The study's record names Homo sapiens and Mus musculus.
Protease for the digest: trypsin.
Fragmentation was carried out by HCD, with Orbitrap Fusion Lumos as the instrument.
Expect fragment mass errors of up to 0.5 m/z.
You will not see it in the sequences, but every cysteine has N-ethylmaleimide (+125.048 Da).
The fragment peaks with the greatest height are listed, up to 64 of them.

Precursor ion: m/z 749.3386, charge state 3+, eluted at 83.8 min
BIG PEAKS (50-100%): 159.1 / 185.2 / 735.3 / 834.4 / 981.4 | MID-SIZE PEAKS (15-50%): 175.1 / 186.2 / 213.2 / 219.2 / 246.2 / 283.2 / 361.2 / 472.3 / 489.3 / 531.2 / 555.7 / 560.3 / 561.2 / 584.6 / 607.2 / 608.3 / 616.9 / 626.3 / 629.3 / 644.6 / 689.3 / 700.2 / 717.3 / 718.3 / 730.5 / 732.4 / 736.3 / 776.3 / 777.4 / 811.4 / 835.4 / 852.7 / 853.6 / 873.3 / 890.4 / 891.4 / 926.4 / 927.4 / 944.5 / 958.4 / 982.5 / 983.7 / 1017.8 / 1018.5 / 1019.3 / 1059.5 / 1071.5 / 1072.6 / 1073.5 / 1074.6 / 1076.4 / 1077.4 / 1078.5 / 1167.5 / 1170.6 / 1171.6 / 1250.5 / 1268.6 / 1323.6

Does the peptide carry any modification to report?
The answer is no.

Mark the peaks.
489.3: y3 +CNK, 560.3: y4 +A, 689.3: y5 +E, 776.3: y6 +S, 890.4: y7 +N, 1076.4: y8 +W, 852.7: y13++, 1017.8: y16++ +MAQ, 213.2: b2 +VL, 1071.5: b9, 1170.6: b10 +V, 185.2: a2, 159.1: imm W

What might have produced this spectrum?
VLMAQHFDEVWNSEACNK
Probability correct: 99%
Could also be: none found

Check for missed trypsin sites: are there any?
None.

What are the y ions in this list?
y3, y4, y5, y6, y7, y8, y13 and y16.

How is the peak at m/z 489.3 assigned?
Ion y3 is the peak at m/z 489.3: the last 3 residues (CNK), charge 1+.